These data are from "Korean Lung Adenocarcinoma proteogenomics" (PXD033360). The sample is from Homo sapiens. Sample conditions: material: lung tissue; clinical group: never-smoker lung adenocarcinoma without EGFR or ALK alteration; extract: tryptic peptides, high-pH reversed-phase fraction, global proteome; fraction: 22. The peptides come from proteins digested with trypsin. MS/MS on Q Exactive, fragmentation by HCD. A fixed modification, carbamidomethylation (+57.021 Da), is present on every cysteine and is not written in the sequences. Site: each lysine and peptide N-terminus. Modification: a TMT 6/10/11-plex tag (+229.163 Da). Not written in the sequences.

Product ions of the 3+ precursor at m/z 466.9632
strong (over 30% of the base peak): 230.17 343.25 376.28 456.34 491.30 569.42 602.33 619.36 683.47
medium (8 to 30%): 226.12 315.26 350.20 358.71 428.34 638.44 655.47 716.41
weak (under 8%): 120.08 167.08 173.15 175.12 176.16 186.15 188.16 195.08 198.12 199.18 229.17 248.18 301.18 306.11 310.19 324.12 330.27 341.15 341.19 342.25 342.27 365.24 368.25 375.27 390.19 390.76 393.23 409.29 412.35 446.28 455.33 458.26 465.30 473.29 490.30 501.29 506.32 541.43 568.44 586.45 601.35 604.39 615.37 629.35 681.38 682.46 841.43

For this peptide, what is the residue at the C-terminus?
K (lysine).

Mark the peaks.
PQ-CO internal = 198.12, PQ internal = 226.12, tag ion = 230.17, y3-H2O 2+ = 301.18, y3 2+ = 310.19, a1 = 315.26, PQD internal = 341.15, b1 = 343.25, y4-NH3 2+ = 350.20, y4 2+ = 358.71, y1 = 376.28, a2 = 428.34, b2 = 456.34, y2-H2O = 473.29, y2 = 491.30, a3 = 541.43, b3 = 569.42, y3-H2O = 601.35, y3-NH3 = 602.33, y3 = 619.36, a4 = 655.47, b4 = 683.47, y4 = 716.41

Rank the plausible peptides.
ILLNPQDK
Chance of being right: 99%
Could also be: -

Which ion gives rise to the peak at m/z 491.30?
What appears at m/z 491.30 is y2, namely the last 2 residues (DK), charge 1+.

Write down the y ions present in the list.
y1, y2, y3 and y4.